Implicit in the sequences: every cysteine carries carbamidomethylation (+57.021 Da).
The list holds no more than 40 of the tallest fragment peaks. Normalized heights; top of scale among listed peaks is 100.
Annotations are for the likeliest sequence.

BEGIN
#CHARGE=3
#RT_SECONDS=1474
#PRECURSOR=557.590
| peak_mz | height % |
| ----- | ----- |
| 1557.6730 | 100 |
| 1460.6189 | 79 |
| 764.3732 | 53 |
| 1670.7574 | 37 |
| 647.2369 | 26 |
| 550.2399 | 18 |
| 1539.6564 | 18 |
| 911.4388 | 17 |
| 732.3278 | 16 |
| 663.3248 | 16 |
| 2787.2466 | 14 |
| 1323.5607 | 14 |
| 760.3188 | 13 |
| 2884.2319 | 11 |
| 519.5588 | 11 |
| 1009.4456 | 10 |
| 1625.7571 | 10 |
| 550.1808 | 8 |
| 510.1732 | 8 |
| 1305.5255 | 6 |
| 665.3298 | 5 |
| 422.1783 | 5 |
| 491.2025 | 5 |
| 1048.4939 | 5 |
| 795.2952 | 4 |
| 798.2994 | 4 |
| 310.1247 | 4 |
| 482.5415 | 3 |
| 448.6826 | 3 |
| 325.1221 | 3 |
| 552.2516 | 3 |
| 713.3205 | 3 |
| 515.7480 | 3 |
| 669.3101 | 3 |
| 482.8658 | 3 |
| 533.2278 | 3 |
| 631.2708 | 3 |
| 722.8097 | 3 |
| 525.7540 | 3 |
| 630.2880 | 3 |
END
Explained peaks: {"422.1783": "y3 +CSR", "550.2399": "y4 +Q", "663.3248": "y5 +I", "764.3732": "y6 +T", "911.4388": "y7 +F", "1048.4939": "y8 +H", "1323.5607": "y10 +DC", "1460.6189": "y11 +H", "1557.6730": "y12 +P", "760.3188": "b6", "515.7480": "y8-H2O²⁺", "1539.6564": "y12-H2O", "552.2516": "b9-H2O²⁺", "732.3278": "a6", "1670.7574": "parent", "510.1732": "int PHDC", "550.1808": "int HDCH", "647.2369": "int PHDCH"}
First choice: LPHDCHFTIQCSR (0.99)
Matched intensity: 79% | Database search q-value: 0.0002 | Residues whose order the peaks leave open: D4-C5, C11-R13

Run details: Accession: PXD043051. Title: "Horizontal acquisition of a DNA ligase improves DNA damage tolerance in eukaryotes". The sample analysed here came from Adineta vaga. Sample conditions: material: whole animal soluble protein extract. The peptides come from proteins digested with trypsin. The peptides were measured on timsTOF Pro.